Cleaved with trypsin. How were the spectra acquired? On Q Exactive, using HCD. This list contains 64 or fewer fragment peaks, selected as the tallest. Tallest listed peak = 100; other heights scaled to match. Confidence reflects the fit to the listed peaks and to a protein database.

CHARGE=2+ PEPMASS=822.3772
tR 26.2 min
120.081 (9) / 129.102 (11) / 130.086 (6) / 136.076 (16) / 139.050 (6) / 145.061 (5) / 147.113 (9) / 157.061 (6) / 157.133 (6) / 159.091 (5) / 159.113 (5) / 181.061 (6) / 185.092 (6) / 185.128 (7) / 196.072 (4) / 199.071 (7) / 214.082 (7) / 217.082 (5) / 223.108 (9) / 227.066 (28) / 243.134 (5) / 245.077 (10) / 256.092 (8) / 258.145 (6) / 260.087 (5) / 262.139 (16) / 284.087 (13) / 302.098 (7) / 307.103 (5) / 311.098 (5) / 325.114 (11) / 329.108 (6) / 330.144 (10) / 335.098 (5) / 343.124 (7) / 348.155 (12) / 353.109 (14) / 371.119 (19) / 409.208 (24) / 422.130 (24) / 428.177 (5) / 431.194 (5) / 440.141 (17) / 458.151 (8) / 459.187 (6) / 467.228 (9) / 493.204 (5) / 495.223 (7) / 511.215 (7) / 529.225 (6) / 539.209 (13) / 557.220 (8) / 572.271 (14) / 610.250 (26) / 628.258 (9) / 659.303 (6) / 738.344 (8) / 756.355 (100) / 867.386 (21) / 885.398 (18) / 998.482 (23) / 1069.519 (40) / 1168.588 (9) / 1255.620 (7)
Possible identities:
#1 EDGSSVALEPSYFDK | firm
Elemental formula: C72H106N16O28
Monoisotopic mass: 1642.7362 Da
Bonds covered: 13 of 14
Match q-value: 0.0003
Observed mass: 1642.740 Da
Residues the ladder does not order: E1-D2
Fragment ions:
120.081: immonium F
129.102: y1-H2O
130.086: y1-NH3
136.076: immonium Y
145.061: int GS
147.113: y1
157.133: int AL-CO
185.092: int PS
185.128: int AL
217.082: a2
227.066: b2-H2O
243.134: int LE
245.077: b2
258.145: int SVA
260.087: int DGS
262.139: y2
284.087: b3-H2O
302.098: b3
330.144: int PSY-H2O
348.155: int PSY
371.119: b4-H2O
409.208: y3
458.151: b5-H2O
495.223: int PSYF
557.220: b6-H2O
572.271: y4
610.250: int PSYFD
628.258: b7-H2O
659.303: y5
738.344: y6-H2O
756.355: y6
867.386: y7-H2O
885.398: y7
998.482: y8
1069.519: y9
1168.588: y10
1255.620: y11